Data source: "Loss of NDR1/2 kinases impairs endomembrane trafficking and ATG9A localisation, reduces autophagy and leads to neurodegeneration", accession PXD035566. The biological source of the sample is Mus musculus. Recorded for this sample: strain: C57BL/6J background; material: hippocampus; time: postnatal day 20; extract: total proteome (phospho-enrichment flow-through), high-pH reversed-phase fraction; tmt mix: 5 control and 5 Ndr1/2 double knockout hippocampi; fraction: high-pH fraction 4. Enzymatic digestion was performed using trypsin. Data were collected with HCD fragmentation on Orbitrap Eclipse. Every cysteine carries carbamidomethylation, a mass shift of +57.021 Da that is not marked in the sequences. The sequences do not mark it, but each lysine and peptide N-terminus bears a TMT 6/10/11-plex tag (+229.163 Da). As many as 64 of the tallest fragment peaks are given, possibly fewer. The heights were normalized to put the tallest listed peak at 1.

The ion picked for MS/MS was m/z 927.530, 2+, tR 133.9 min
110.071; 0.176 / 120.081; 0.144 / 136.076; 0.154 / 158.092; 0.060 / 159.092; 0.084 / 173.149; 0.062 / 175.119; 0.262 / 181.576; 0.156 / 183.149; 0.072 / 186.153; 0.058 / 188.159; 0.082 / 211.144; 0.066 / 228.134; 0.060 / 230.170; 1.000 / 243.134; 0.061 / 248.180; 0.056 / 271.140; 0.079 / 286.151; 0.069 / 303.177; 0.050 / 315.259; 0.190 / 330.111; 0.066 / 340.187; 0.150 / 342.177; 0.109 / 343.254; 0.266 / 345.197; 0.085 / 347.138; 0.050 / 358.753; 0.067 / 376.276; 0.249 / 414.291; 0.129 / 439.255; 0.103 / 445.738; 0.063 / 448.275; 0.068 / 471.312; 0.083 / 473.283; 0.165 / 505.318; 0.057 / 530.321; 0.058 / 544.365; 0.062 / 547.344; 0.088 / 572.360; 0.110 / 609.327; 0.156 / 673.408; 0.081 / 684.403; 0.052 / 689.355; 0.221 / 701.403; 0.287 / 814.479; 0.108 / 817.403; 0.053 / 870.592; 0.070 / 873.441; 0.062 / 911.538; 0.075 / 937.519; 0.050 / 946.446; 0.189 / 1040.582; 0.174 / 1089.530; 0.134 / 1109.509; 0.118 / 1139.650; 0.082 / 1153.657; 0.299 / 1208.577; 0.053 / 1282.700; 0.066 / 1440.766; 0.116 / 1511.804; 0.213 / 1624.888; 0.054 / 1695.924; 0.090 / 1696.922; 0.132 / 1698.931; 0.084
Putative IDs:
#1 LAGTQ[Deamidated]PLEVLEAVQR [99%]
Chemical formula: C79[13C]4H141N20[15N]O26
Intensity explained: 53%
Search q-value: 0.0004
Organism: Mus musculus
Neutral mass: 1853.045 Da
Fragment annotation:
158.092  y1-NH3
175.119  y1
230.170  tag ion
286.151  y2-NH3
303.177  y2
315.259  a1
340.187  int. Q[Deamidated]PL
343.254  b1
414.291  b2
439.255  int. PLEV
471.312  b3
473.283  y4
544.365  a4
572.360  b4
673.408  a5
701.403  b5
814.479  y7
911.538  b7
1040.582  b8
1139.650  b9
1153.657  y10
1282.700  y11
1440.766  y13
1511.804  y14